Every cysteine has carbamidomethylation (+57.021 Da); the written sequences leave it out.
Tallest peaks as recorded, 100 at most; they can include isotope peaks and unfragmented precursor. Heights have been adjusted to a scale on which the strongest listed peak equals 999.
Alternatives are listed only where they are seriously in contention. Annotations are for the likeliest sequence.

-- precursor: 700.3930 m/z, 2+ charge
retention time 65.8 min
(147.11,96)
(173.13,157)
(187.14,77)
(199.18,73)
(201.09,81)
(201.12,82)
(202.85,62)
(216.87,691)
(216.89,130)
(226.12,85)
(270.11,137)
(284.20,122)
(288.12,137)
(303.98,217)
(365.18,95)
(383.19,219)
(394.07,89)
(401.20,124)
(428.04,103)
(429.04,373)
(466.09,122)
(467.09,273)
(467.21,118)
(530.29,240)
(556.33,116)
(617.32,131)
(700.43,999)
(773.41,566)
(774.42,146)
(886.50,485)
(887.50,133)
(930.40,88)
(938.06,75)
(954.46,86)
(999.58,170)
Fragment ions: 147.11 -> y1 +K, 530.29 -> y5, 617.32 -> y6 +S, 773.41 -> y8 +GV, 886.50 -> y9 +L, 999.58 -> y10 +I, 201.09 -> b2 +EA, 288.12 -> b3 +S, 401.20 -> b4 +L, 270.11 -> b3-H2O, 383.19 -> b4-H2O, 173.13 -> int(SL-CO), 201.12 -> int(SL), 284.20 -> int(ILG), 774.42 -> y8 iso1, 887.50 -> y9 iso1
Leading candidate: EASLILGVSPTANK 99%
PTMs: none
Error: -0.3 ppm
Intensity explained: 44%
Bond coverage: 8 of 13
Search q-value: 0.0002
Protein's organism: Danio rerio
Measured neutral mass: 1398.771 Da
Stretches of unproven order: E1-A2, G7-V8, P10-N13

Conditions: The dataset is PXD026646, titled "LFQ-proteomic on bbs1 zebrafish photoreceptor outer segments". Biological source: Danio rerio. Outer segments isolated from dissected retinae, sucrose gradient enrichment, iST kit digestion (trypsin), iRT spike-in; nanoLC C18 (M-Class) on Q Exactive HF-X, DDA top20 HCD, label-free quantification. Sample details: material: photoreceptor outer segments (retina); genotype: bbs1 knockout; time: adult, 5 months; extract: sucrose gradient enriched outer segments. Protein cleavage by trypsin. Fragmentation was carried out by HCD.